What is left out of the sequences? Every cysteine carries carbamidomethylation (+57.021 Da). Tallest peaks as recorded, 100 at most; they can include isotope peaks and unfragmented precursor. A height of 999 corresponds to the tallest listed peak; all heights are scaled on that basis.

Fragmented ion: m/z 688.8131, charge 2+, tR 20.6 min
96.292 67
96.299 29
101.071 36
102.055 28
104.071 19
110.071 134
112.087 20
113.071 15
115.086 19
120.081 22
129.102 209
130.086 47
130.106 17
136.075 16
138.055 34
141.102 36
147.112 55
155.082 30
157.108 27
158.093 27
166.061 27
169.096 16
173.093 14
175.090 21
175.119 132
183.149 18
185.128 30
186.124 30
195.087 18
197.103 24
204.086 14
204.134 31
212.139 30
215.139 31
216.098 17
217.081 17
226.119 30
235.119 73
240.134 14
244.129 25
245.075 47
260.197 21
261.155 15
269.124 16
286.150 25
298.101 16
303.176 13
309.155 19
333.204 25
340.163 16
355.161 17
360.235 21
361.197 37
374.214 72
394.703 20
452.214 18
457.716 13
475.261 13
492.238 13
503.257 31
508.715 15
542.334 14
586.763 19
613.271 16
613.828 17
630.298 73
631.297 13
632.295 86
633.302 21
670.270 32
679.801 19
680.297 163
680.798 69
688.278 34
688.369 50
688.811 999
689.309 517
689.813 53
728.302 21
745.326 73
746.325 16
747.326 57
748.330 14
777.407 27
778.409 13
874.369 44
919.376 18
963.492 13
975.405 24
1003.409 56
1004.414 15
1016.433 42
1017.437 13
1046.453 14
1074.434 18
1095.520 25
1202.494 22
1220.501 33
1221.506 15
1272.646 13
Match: RGFPGDDEEAQR (prob. 0.99)
Mods: none
Monoisotopic mass: 1375.6117 Da
Intensity explained: 63%
Cleavages seen: 8 of 11
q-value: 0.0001
Species: Escherichia coli
Precursor neutral mass: 1375.612 Da
Fragment annotation: 101.071 is imm Q, 102.055 is imm E, 112.087 is imm R-NH3, 120.081 is imm F, 157.108 is y1-H2O+, 158.093 is y1-NH3+, 175.119 is y1+, 197.103 is b2-NH3+, 286.150 is y2-NH3+, 303.176 is y2+, 333.204 is a3+, 361.197 is b3+, 374.214 is y3+, 503.257 is y4+, 508.715 is y9++, 613.271 is b6-NH3+, 630.298 is b6+, 631.297 is b6+ 13C, 632.295 is y5+, 633.302 is y5+ 13C, 679.801 is precursor-H2O++, 680.297 is precursor-NH3++, 680.798 is precursor-NH3++ 13C, 688.811 is precursor++, 689.309 is precursor++ 13C, 689.813 is precursor++ 13C2, 728.302 is b7-NH3+, 745.326 is b7+, 746.325 is b7+ 13C, 747.326 is y6+, 748.330 is y6+ 13C, 874.369 is b8+, 919.376 is y8+, 1003.409 is b9+, 1004.414 is b9+ 13C, 1016.433 is y9+, 1017.437 is y9+ 13C, 1046.453 is a10+, 1074.434 is b10+, 1202.494 is b11+

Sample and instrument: The sample originates from Escherichia coli. The digestion used trypsin. Instrument and fragmentation method: Q Exactive, HCD.